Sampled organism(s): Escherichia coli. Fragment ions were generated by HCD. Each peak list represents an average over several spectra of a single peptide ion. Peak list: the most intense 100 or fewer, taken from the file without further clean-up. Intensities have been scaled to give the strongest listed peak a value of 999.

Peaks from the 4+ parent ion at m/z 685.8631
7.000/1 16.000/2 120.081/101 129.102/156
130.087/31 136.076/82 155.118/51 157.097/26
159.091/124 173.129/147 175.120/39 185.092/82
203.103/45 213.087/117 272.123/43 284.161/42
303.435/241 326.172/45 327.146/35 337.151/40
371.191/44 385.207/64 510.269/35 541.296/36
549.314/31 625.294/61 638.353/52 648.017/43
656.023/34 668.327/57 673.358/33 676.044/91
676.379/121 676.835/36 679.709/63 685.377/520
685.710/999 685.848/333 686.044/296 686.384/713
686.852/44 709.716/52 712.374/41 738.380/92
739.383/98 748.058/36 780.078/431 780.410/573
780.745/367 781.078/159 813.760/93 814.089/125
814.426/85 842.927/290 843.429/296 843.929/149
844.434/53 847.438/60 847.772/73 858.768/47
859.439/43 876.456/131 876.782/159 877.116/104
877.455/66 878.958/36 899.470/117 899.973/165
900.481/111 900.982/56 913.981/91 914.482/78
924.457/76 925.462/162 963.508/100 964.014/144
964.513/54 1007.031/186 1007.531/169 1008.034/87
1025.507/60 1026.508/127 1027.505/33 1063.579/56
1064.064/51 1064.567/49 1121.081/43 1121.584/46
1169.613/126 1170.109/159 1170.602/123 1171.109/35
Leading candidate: LSTTPDISKLPQDRESLFYFNLR (confidence 0.99)
Elemental formula: C124H194N32O38; Monoisotopic mass: 2739.4232 Da; Matched intensity: 53%; Cleavages seen: 14 of 22
Assigned peaks:
120.081 → imm(F)
136.076 → imm(Y)
173.129 → a2
175.120 → y1
185.092 → int(PD-CO)
203.103 → int(TT)
213.087 → int(PD)
284.161 → b3-H2O
326.172 → int(PDI)
385.207 → b4-H2O
541.296 → int(PDISK)
549.314 → y4
712.374 → y5
780.078 → y19^3+
780.410 → y19^3+ M+1
780.745 → y19^3+ M+2
781.078 → y19^3+ M+3
813.760 → y20^3+
814.089 → y20^3+ M+1
814.426 → y20^3+ M+2
842.927 → y13^2+
843.429 → y13^2+ M+1
843.929 → y13^2+ M+2
844.434 → y13^2+ M+3
847.438 → y21^3+
847.772 → y21^3+ M+1
859.439 → y6
876.456 → y22^3+
876.782 → y22^3+ M+1
877.116 → y22^3+ M+2
877.455 → y22^3+ M+3
899.470 → y14^2+
899.973 → y14^2+ M+1
900.481 → y14^2+ M+2
900.982 → y14^2+ M+3
963.508 → y15^2+
964.014 → y15^2+ M+1
964.513 → y15^2+ M+2
1007.031 → y16^2+
1007.531 → y16^2+ M+1
1008.034 → y16^2+ M+2
1063.579 → y17^2+
1064.064 → y17^2+ M+1
1064.567 → y17^2+ M+2
1121.081 → y18^2+
1121.584 → y18^2+ M+1
1169.613 → y19^2+
1170.109 → y19^2+ M+1
1170.602 → y19^2+ M+2
1171.109 → y19^2+ M+3